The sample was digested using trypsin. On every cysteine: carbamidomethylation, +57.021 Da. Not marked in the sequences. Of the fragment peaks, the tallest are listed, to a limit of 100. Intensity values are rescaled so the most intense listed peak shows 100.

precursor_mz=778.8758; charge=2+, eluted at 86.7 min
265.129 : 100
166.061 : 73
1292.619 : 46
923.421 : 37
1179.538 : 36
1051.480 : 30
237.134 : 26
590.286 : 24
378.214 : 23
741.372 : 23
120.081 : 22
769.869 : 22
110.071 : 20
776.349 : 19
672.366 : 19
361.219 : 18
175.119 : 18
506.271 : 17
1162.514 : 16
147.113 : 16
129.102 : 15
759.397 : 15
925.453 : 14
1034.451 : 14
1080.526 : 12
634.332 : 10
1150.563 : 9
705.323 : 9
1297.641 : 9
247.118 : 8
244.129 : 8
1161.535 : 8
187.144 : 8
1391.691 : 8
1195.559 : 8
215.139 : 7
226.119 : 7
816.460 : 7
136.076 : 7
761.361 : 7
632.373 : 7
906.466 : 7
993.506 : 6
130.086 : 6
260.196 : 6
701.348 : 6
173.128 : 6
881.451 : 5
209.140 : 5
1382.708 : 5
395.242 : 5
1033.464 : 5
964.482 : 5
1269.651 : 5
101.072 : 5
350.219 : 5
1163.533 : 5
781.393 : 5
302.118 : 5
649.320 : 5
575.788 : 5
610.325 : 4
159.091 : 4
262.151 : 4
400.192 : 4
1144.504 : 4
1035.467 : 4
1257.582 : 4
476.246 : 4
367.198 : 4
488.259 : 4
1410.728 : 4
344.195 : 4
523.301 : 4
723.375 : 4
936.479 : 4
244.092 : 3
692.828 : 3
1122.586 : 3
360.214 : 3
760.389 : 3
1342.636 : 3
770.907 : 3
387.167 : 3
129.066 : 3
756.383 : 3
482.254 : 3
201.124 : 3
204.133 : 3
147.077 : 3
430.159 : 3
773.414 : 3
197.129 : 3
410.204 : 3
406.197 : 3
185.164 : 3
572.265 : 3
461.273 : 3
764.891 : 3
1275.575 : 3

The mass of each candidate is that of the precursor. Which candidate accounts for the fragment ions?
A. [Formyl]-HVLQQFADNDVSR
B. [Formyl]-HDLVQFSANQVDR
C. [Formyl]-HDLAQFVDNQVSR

A; [Formyl]-HVLQQFADNDVSR. b and y ions matched to peaks: 18 for A, 3 for B and 6 for C.

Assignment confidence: 0.90
Fragment matches:
* 101.072 = immonium Q
* 110.071 = immonium H
* 120.081 = immonium F
* 166.061 = b1
* 175.119 = y1
* 237.134 = a2
* 247.118 = b2-H2O
* 262.151 = y2
* 265.129 = b2
* 344.195 = y3-NH3
* 350.219 = a3
* 361.219 = y3
* 378.214 = b3
* 476.246 = y4
* 488.259 = b4-H2O
* 506.271 = b4
* 590.286 = y5
* 634.332 = b5
* 705.323 = y6
* 769.869 = parent-H2O^2+
* 776.349 = y7
* 781.393 = b6
* 923.421 = y8
* 1033.464 = y9-H2O
* 1034.451 = y9-NH3
* 1051.480 = y9
* 1161.535 = y10-H2O
* 1162.514 = y10-NH3
* 1179.538 = y10
* 1292.619 = y11
* 1391.691 = y12